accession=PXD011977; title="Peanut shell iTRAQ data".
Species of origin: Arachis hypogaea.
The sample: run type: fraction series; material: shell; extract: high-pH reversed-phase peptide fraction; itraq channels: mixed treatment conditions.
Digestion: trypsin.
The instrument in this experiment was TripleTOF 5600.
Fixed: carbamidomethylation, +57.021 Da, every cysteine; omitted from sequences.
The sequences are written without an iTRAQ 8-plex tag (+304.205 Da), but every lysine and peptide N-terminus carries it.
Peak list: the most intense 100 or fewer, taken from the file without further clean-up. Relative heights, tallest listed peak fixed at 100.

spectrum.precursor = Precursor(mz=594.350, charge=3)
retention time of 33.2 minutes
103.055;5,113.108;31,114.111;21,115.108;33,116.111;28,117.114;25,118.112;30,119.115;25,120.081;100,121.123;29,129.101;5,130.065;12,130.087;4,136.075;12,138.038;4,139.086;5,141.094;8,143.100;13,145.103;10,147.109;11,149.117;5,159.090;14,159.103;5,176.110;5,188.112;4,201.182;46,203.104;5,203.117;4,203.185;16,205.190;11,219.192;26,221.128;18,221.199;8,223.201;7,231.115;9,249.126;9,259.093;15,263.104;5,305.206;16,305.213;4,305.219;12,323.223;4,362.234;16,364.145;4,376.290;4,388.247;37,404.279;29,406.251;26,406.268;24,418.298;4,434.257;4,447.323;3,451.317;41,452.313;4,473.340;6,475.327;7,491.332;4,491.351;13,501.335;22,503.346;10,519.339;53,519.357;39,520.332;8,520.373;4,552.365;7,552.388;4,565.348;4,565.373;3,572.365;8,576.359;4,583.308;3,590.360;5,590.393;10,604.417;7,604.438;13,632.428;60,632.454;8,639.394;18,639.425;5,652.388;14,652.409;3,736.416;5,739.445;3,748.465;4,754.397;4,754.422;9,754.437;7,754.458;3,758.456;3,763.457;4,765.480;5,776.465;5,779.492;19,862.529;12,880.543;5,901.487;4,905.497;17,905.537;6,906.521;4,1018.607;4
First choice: TLIFTFDSTK (prob. 99%)
Molecular formula: C69[13C]14H133N17[15N]2O23; Precursor neutral mass: 1780.028 Da
Annotated peaks: 113.108 (tag reporter), 114.111 (tag reporter), 115.108 (tag reporter), 116.111 (tag reporter), 117.114 (tag reporter), 118.112 (tag reporter), 119.115 (tag reporter), 305.213 (tag ion), 451.317 (y1), 491.351 (a2), 501.335 (b2-18), 519.339 (b2), 552.365 (y2), 604.438 (a3), 632.428 (b3), 639.394 (y3), 736.416 (y4-18), 754.422 (y4), 779.492 (b4), 862.529 (b5-18), 880.543 (b5), 901.487 (y5)